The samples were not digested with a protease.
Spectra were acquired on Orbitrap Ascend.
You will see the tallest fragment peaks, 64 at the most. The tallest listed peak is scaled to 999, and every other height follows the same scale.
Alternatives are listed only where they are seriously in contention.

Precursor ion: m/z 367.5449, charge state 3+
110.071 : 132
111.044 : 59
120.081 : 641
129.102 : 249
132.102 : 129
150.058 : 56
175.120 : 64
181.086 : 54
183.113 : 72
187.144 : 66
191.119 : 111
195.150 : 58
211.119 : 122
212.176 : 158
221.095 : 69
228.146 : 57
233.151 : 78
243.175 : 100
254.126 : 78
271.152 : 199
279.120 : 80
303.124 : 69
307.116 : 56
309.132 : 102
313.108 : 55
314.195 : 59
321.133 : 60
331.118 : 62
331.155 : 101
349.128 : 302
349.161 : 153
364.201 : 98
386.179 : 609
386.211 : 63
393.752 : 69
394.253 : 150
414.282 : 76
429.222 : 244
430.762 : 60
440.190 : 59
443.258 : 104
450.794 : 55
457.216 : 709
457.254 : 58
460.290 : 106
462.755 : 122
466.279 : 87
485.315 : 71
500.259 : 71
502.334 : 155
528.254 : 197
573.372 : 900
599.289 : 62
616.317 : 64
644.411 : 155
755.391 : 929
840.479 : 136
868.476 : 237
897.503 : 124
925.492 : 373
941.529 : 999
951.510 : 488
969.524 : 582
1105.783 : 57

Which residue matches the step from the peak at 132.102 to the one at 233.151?
The distance between the peaks is 101.049, which fits the residue mass of threonine (T), 101.048.

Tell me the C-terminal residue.
L/I, that is, leucine or isoleucine.

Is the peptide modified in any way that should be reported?
No modification to report.

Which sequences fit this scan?
NRDAAARLTI
Probability correct: 0.99
Competing matches: none found

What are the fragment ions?
* 132.10 = y1
* 228.15 = AR internal
* 233.15 = y2
* 254.13 = b2-17
* 271.15 = b2
* 314.20 = y6-17^2
* 386.18 = b3
* 429.22 = a4
* 440.19 = b4-17
* 457.22 = b4
* 500.26 = a5
* 502.33 = y4
* 528.25 = b5
* 573.37 = y5
* 599.29 = b6
* 644.41 = y6
* 755.39 = b7
* 840.48 = a8
* 868.48 = b8
* 941.53 = a9
* 951.51 = b9-18
* 969.52 = b9